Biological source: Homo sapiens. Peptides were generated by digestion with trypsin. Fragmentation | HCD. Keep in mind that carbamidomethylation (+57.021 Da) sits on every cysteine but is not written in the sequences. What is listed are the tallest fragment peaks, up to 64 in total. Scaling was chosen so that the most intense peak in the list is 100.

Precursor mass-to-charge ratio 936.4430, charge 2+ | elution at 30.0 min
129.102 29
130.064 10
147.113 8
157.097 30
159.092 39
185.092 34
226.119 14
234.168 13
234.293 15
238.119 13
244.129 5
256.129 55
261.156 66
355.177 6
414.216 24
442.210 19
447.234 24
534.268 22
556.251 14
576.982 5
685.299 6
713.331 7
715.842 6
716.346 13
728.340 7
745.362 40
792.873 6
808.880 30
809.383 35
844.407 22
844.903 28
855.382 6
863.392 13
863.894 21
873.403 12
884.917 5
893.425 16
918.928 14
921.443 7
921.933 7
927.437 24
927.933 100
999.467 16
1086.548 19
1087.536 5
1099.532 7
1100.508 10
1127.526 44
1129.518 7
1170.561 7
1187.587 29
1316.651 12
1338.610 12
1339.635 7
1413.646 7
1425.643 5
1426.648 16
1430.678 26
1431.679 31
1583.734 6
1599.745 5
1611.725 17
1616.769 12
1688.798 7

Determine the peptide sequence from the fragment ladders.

Precursor m/z = 936.4430, charge = 2+, neutral mass = 1870.871 Da.

Here is the y series, read from the C-terminus and starting from water plus a proton (19.018):
y1 147.113: +128.095 = K
y2 261.156: +114.043 = N
y3 447.234: +186.078 = W
y4 534.268: +87.034 = S
y6 745.362: +211.094 = a gap that fits N + P (order open)
y(n) 1086.548: +341.186 = a stretch of undetermined residues
y(n) 1187.587: +101.039 = T
y(n) 1430.678: +243.091 = a gap that fits D + Q, or E + N, or G + W (order open)
y(n) 1616.769: +186.091 = W
Spacing between the final y ion and MH+: 255.11 = a stretch of undetermined residues

b ladder, starting at 1.007 for a proton, read from the N-terminus:
b2 185.092: +184.085 = a gap that fits P + S (order open)
b3 256.129: +71.037 = A
b4 442.210: +186.081 = W
b5 556.251: +114.041 = N
b6 685.299: +129.048 = E
b(n) 999.467: +314.168 = a gap that fits K + W (order open)
b(n) 1127.526: +128.059 = Q
b(n) 1338.610: +211.084 = a gap that fits N + P (order open)
b(n) 1425.643: +87.033 = S
b(n) 1611.725: +186.082 = W
Taking water and the last b ion from MH+ leaves 242.14 = a gap that fits E + L/I, or K + N (order open)

Between the cleavages of b 999.467 and y 1086.548, by the precursor mass: 213.13 = a gap that fits G + R, or N + V (order open)

So far the sequence reads {184.085}AWNET{213.13}Q{211.084}SWNK, with masses in place of the unread parts.

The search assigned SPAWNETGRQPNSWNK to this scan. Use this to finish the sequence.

184.085 = SP (calculated 184.085)
213.13 = GR (calculated 213.123)
211.084 = PN (calculated 211.096)
The whole peptide comes to 1870.871 Da, against 1870.871 measured.

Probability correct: 0.99
Matched peaks: y(1) = 147.113; y(2) = 261.156; y(3) = 447.234; y(4) = 534.268; y(6) = 745.362; y(9) = 1086.548; y(10) = 1187.587; y(11) = 1316.651; y(12) = 1430.678; y(12) 2+ = 715.842; y(13) = 1616.769; y(13) 2+ = 808.880; y(14) 2+ = 844.407; b(2) = 185.092; b(3) = 256.129; b(4) = 442.210; b(5) = 556.251; b(6) = 685.299; b(9) = 999.467; b(10) = 1127.526; b(12) = 1338.610; b(13) = 1425.643; b(13) 2+ = 713.331; b(14) = 1611.725; b(15) 2+ = 863.392; y(1)-H2O = 129.102; y(2)-NH3 = 244.129; y(6)-NH3 = 728.340; y(10)-NH3 = 1170.561; y(12)-NH3 = 1413.646; y(13)-NH3 = 1599.745; b(3)-H2O = 238.119; a(2) = 157.097; a(4) = 414.216; a(10) = 1099.532; a(14) = 1583.734; p-H2O 2+ = 927.437; p-NH3 2+ = 927.933; internal-QP = 226.119; internal-PAW = 355.177; imm W = 159.092; y(13) 2+ isotope = 809.383; y(14) 2+ isotope = 844.903; b(15) 2+ isotope = 863.894; y(12) isotope = 1431.679